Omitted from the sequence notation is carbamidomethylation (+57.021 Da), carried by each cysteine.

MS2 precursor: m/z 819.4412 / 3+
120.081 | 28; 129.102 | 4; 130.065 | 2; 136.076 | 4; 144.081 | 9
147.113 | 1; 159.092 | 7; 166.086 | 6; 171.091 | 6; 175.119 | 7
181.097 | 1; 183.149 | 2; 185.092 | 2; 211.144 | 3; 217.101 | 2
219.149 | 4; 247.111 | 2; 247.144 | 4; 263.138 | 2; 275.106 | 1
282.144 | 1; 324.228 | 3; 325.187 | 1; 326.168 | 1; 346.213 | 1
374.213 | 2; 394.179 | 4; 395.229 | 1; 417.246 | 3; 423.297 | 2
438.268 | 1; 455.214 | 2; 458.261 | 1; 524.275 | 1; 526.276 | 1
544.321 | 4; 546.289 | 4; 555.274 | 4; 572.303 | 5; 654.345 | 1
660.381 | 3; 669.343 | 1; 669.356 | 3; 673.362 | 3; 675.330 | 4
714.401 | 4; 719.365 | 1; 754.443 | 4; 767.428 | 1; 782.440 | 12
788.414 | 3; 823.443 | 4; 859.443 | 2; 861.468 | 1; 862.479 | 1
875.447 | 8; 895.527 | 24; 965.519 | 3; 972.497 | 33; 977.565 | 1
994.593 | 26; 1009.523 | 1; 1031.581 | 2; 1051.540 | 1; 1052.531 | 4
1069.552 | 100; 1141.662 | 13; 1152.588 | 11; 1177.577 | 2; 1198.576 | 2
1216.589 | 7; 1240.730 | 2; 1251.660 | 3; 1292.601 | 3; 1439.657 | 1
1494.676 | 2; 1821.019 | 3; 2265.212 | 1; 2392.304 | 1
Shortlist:
- KTDLNPLLVFVM(+15.99)PPSIEELER [99%]
Modified residues: oxidation on M12; Molecular formula: C111H182N26O34S; Monoisotopic mass: 2455.3032 Da; Mass error: -0.6 ppm; Intensity explained: 79%; Cleavages seen: 16 of 20; Measured neutral mass: 2455.302 Da; Order taken from the database: K1-L4, L19-E20
Ions assigned: 120.08 (F immonium) | 175.12 (y1) | 183.15 (int(PL-CO)) | 185.09 (int(PS)) | 211.14 (int(PL)) | 219.15 (int(VF-CO)) | 247.11 (int(VM(+15.99))) | 247.14 (int(VF)) | 282.14 (int(PPS)) | 324.23 (int(PLL)) | 325.19 (int(LNP)) | 346.21 (int(VFV)) | 394.18 (int(FVM(+15.99))) | 395.23 (int(PPSI)) | 417.25 (y3) | 423.30 (int(PLLV)) | 438.27 (int(LNPL)) | 458.26 (b4) | 524.28 (int(PPSIE)) | 526.28 (y9-H2O++) | 546.29 (y4) | 555.27 (b5-NH3) | 572.30 (b5) | 669.34 (int(PSIEEL)) | 669.36 (b6) | 675.33 (y5) | 754.44 (a7) | 782.44 (b7) | 788.41 (y6) | 875.45 (y7) | 895.53 (b8) | 972.50 (y8) | 977.57 (b9-NH3) | 994.59 (b9) | 1051.54 (y9-H2O) | 1052.53 (y9-NH3) | 1069.55 (y9) | 1141.66 (b10) | 1152.59 (y10-CH4SO) | 1198.58 (y10-H2O) | 1216.59 (y10) | 1240.73 (b11) | 1251.66 (y11-CH4SO) | 1821.02 (y16-CH4SO)

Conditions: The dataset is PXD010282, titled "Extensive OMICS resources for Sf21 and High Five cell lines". Species in the dataset: Spodoptera frugiperda and Trichoplusia ni. Conditions of this sample: strain: Sf21; material: cells; extract: tryptic peptides, high pH reversed-phase prefractionated; method: MaxQuant Andromeda peak list, HCD FTMS. The digesting enzyme was trypsin. Processing: isotope clusters collapsed and converted to charge 1; other peaks left as measured.